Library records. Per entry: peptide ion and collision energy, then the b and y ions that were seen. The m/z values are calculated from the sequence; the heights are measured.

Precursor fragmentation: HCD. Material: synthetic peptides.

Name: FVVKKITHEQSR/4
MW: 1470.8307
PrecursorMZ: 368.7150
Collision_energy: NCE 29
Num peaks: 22
175.119 13 y1
247.144 12 b2
262.151 11 y2
328.659 23 y5(2+)
333.517 1 y8(3+)
376.216 27 y9(3+)
379.183 32 y6(2+)
390.210 21 y3
404.236 1 b10(3+)
409.239 100 y10(3+)
435.725 30 y7(2+)
442.261 98 y11(3+)
477.300 4 b8(2+)
499.773 92 y8(2+)
519.252 33 y4
541.821 2 b9(2+)
563.820 87 y9(2+)
613.354 17 y10(2+)
656.311 11 y5
757.359 19 y6
870.443 11 y7
998.538 3 y8

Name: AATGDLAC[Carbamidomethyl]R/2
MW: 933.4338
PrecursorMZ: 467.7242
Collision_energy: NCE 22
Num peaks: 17
143.081 32 b2
175.119 4 y1
244.129 17 b3
301.151 2 b4
335.150 9 y2
346.163 1 y6(2+)
396.687 100 y7(2+)
406.187 32 y3
416.178 5 b5
432.206 13 y8(2+)
519.271 23 y4
529.262 4 b6
600.299 2 b7
634.298 24 y5
691.319 57 y6
792.367 67 y7
863.404 3 y8

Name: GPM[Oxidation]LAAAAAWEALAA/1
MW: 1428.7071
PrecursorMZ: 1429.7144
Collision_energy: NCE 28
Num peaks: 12
302.117 8 b3
415.201 13 b4
486.238 29 b5
557.275 59 b6
628.312 70 b7
699.349 100 b8
770.387 92 b9
956.466 41 b10
1085.508 56 b11
1156.546 56 b12
1269.630 54 b13
1340.667 34 b14

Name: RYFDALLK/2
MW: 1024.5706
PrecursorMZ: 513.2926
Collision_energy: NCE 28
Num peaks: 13
147.113 42 y1
260.197 31 y2
327.156 2 b5(2+)
373.281 3 y3
383.698 1 b6(2+)
444.318 22 y4
467.240 1 b3
582.267 38 b4
653.304 42 b5
706.413 1 y6
766.388 100 b6
869.477 3 y7
879.472 61 b7

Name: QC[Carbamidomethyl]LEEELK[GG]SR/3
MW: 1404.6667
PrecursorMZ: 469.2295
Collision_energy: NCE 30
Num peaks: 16
175.119 13 y1
252.648 4 y3(2+)
262.151 68 y2
289.096 11 b2
309.190 13 y4(2+)
402.181 11 b3
504.289 100 y3
531.223 10 b4
559.296 4 y8(2+)
617.373 52 y4
660.266 12 b5
746.416 19 y5
789.308 8 b6
875.458 14 y6
902.392 3 b7
1004.501 6 y7

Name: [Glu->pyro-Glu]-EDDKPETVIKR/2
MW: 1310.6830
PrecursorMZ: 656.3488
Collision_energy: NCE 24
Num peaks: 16
175.119 36 y1
303.214 8 y2
416.298 12 y3
421.758 9 y7(2+)
470.188 28 b4
485.806 97 y8(2+)
515.366 6 y4
543.319 59 y9(2+)
567.241 2 b5
616.414 15 y5
696.284 10 b6
745.457 5 y6
797.331 2 b7
842.509 100 y7
896.400 4 b8
1137.579 15 b10

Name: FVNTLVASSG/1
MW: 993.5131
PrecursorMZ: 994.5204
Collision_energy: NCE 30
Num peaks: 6
247.144 44 b2
361.187 54 b3
462.235 100 b4
575.319 76 b5
674.387 28 b6
745.424 9 b7